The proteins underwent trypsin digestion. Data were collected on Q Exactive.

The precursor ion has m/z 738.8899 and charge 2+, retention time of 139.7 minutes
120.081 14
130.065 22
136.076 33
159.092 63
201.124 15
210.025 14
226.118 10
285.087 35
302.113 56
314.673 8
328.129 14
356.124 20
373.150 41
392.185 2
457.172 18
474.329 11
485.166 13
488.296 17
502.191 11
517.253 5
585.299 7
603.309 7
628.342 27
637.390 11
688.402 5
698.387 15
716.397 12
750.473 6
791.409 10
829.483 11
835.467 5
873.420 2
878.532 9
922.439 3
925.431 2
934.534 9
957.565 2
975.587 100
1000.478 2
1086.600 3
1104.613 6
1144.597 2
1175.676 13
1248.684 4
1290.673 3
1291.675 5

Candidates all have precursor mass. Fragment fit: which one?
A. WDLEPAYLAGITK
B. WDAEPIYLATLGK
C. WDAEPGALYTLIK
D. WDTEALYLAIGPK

Pick C, WDAEPGALYTLIK. Number of matched b and y ions: 3 for A, 9 for B, 12 for C and 3 for D.

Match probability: 0.99
Interpreted peaks: 474.329 (y4) | 637.390 (y5) | 750.473 (y6) | 878.532 (y8) | 975.587 (y9) | 488.296 (y9^2) | 1104.613 (y10) | 1175.676 (y11) | 1290.673 (y12) | 302.113 (b2) | 373.150 (b3) | 502.191 (b4) | 957.565 (y9-H2O) | 1086.600 (y10-H2O) | 226.118 (int(PGA)) | 603.309 (int(PGALYT)) | 136.076 (Y immonium) | 159.092 (W immonium)